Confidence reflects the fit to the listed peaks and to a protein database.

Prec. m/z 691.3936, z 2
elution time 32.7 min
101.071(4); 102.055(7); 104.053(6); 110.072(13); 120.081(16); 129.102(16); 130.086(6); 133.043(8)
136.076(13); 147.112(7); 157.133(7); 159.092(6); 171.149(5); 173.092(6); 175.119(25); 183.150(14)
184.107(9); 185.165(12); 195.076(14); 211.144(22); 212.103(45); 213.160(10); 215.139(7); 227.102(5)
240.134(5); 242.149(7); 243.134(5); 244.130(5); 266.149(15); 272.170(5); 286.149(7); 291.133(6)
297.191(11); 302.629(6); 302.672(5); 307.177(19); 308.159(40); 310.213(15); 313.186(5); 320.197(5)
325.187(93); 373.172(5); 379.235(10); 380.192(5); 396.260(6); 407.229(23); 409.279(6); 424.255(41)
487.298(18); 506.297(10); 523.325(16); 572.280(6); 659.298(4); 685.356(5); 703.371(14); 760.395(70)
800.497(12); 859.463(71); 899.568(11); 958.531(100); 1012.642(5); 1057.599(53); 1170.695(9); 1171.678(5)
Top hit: NPLVVVGSEALQR (prob. 99%)
Mods: none
Matched intensity: 77%
Cleavages seen: 8 of 12
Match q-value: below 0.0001
Precursor neutral mass: 1380.773 Da
Order not fixed by the main ion series: N1-P2, S8-E9, A10-Q12
Marked peaks:
101.071(4) Imm-Q; 102.055(7) Imm-E; 104.053(6) unassigned; 110.072(13) unassigned; 120.081(16) unassigned; 129.102(16) unassigned; 130.086(6) unassigned; 133.043(8) unassigned
136.076(13) unassigned; 147.112(7) unassigned; 157.133(7) unassigned; 159.092(6) unassigned; 171.149(5) unassigned; 173.092(6) unassigned; 175.119(25) y1; 183.150(14) int(PL-CO)
184.107(9) a2; 185.165(12) int(LV-CO); 195.076(14) b2-NH3; 211.144(22) int(PL); 212.103(45) b2; 213.160(10) int(LV); 215.139(7) unassigned; 227.102(5) unassigned
240.134(5) unassigned; 242.149(7) int(LQ); 243.134(5) unassigned; 244.130(5) int(VGS); 266.149(15) unassigned; 272.170(5) unassigned; 286.149(7) y2-NH3; 291.133(6) unassigned
297.191(11) a3; 302.629(6) unassigned; 302.672(5) unassigned; 307.177(19) b3-H2O; 308.159(40) b3-NH3; 310.213(15) int(PLV); 313.186(5) int(ALQ); 320.197(5) unassigned
325.187(93) b3; 373.172(5) int(VGSE); 379.235(10) unassigned; 380.192(5) unassigned; 396.260(6) a4; 407.229(23) b4-NH3; 409.279(6) int(PLVV); 424.255(41) b4
487.298(18) y4; 506.297(10) b5-NH3; 523.325(16) b5; 572.280(6) unassigned; 659.298(4) unassigned; 685.356(5) y6-H2O; 703.371(14) y6; 760.395(70) y7
800.497(12) unassigned; 859.463(71) y8; 899.568(11) unassigned; 958.531(100) y9; 1012.642(5) unassigned; 1057.599(53) y10; 1170.695(9) unassigned; 1171.678(5) unassigned

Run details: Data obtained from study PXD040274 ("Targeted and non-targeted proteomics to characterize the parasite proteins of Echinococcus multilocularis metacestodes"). The sample was prepared from Echinococcus multilocularis. Conditions of this sample: material: metacestode vesicle tissue; method: nanoLC C18, Q Exactive, data-dependent label-free. Peptides were generated by digestion with trypsin. The method of fragmentation was HCD.